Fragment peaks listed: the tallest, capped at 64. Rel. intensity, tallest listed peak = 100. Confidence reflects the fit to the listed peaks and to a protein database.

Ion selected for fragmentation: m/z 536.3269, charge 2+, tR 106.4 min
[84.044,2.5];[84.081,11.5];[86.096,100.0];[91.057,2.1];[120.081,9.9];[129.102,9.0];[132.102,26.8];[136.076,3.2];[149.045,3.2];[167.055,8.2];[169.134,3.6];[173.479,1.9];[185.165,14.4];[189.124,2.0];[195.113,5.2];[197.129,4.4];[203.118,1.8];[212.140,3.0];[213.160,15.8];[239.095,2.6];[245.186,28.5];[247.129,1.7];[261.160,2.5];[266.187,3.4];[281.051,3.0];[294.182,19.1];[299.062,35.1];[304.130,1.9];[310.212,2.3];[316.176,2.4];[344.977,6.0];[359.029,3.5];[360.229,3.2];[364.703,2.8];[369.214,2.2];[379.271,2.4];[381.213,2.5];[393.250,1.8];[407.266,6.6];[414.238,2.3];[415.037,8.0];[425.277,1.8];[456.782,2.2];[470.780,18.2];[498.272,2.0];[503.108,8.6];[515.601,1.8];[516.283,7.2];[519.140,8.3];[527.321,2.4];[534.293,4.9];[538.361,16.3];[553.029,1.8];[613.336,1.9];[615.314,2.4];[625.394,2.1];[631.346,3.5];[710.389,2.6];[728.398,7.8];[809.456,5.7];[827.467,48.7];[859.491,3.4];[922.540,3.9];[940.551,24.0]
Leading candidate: VLFSSPPVIL (confidence 99%)
Formula: C53H86N10O13; Monoisotopic mass: 1070.6376 Da; Mass error: +1.6 ppm; Intensity explained: 68%; Bond coverage: 8 of 9; Precursor neutral mass: 1070.639 Da; Order taken from the database: V1-L2
Peak labels: L/I immonium (86.096), F immonium (120.081), y1+ (132.102), int PV-CO (169.134), a2+ (185.165), int PP (195.113), int PV (197.129), b2+ (213.160), y2+ (245.186), int LF (261.160), int PPV (294.182), int PVI (310.212), b3+ (360.229), int SPPV (381.213), int PPVI (407.266), b5-H2O+ (516.283), precursor-H2O++ (527.321), b5+ (534.293), y5+ (538.361), b6-H2O+ (613.336), y6+ (625.394), b6+ (631.346), b7-H2O+ (710.389), b7+ (728.398), b8-H2O+ (809.456), b8+ (827.467), y8+ (859.491), b9-H2O+ (922.540), b9+ (940.551)

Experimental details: The material is from Homo sapiens. Conditions of this sample: run type: fraction series; strain: SK-N-MC expressing HLA-A*02:01; material: cells; health: Ewing sarcoma; treatment: interferon gamma; dose: 100 IU/mL; time: 24 h; extract: HLA class I peptides (bb7.2 immunoprecipitation); fraction: 7. Peptides analyzed as is, no protease digest. Acquisition details: instrument Orbitrap Fusion, fragmentation HCD.